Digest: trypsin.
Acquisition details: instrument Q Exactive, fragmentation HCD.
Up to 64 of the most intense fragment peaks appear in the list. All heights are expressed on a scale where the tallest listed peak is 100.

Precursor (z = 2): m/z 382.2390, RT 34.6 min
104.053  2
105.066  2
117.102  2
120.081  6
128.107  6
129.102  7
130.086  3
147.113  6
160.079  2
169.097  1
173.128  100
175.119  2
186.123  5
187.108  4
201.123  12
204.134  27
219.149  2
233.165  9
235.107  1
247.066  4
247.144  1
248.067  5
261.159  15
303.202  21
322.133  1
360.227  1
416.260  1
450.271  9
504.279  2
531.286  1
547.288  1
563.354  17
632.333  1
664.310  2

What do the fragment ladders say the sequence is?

The precursor is at m/z 382.2390, its charge is 2+, and its neutral mass is 762.463 Da.

Starting from water plus a proton (19.018), the y series reads from the C-terminus:
y1 147.113: +128.095 = K
y2 204.134: +57.021 = G
y3 303.202: +99.068 = V
y4 450.271: +147.069 = F
y5 563.354: +113.083 = L/I
Step from the final y ion to the whole peptide (MH+): 200.12 = maybe L/I + S, or T + V; order not shown

From these steps alone: {200.12}LFVGK. L stands for leucine or isoleucine, which have the same mass.

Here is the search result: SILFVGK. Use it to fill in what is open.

- SI: calculated 200.116, observed 200.12
Calculated mass 762.464 Da; observed 762.463 Da.

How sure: 90%
Close rivals: TVLFVGK (prob. 5%)
Annotated peaks for the first candidate:
147.113 → y1+
204.134 → y2+
303.202 → y3+
450.271 → y4+
563.354 → y5+
201.123 → b2+
129.102 → y1-H2O+
130.086 → y1-NH3+
186.123 → y2-H2O+
187.108 → y2-NH3+
173.128 → a2+
219.149 → internal-FV-CO
233.165 → internal-LF-CO
247.144 → internal-FV
261.159 → internal-LF
360.227 → internal-LFV
120.081 → immonium F